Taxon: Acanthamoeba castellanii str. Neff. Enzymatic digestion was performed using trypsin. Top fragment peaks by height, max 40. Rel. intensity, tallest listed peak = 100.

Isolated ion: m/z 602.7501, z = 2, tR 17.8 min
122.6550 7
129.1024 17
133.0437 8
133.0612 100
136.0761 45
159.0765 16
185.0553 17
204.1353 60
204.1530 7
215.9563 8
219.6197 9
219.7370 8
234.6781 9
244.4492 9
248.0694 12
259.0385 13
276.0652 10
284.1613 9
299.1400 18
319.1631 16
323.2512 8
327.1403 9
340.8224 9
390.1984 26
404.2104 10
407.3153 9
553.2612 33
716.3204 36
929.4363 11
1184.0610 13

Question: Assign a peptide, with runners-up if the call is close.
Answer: {"DC(cam)GGVYYADGK": "secure, 99%"}

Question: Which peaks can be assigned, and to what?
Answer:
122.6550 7 unknown
129.1024 17 y1-H2O+
133.0437 8 C(cam) immonium
133.0612 100 unknown
136.0761 45 Y immonium
159.0765 16 unknown
185.0553 17 unknown
204.1353 60 y2+
204.1530 7 unknown
215.9563 8 unknown
219.6197 9 unknown
219.7370 8 unknown
234.6781 9 unknown
244.4492 9 unknown
248.0694 12 a2+
259.0385 13 unknown
276.0652 10 b2+
284.1613 9 unknown
299.1400 18 unknown
319.1631 16 y3+
323.2512 8 unknown
327.1403 9 unknown
340.8224 9 unknown
390.1984 26 y4+
404.2104 10 unknown
407.3153 9 unknown
553.2612 33 y5+
716.3204 36 y6+
929.4363 11 y9+
1184.0610 13 unknown

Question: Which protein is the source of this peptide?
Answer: Uncharacterized protein (ACA1_365840, L8GML3), residues 336 to 346.